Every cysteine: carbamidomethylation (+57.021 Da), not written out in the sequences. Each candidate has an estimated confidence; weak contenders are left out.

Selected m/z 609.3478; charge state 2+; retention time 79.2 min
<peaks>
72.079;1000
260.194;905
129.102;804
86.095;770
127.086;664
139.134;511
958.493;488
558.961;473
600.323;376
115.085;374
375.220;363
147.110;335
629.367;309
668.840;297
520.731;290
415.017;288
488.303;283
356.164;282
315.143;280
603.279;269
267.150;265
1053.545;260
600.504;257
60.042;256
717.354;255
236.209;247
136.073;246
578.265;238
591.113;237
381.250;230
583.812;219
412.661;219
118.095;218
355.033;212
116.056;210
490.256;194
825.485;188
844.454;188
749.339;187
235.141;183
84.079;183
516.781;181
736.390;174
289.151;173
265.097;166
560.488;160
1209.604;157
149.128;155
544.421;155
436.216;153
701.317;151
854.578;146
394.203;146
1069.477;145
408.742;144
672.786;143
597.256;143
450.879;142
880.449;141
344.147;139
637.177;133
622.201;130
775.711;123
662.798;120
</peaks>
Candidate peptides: {"(+27.99)-RFALLVDDLK": 0.65, "other": 0.35}
Fragment assignments:
72.079  V immonium
260.194  y2+
129.102  y1-H2O+
86.095  L/I immonium
958.493  b8+
375.220  y3+
147.110  y1+
629.367  b5+
315.143  b2-NH3+
1053.545  b9-H2O+
490.256  y4+
84.079  K-NH3 immonium

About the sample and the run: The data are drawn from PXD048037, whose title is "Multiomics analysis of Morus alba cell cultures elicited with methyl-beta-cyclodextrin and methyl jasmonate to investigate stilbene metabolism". The sample comes from Morus alba. The sample: material: suspension culture cells; extract: total protein, phenol extraction, tryptic digest. The proteins were cleaved with trypsin. The mass spectrometer used was 6550 iFunnel Q-TOF LC/MS, with CID as the fragmentation method.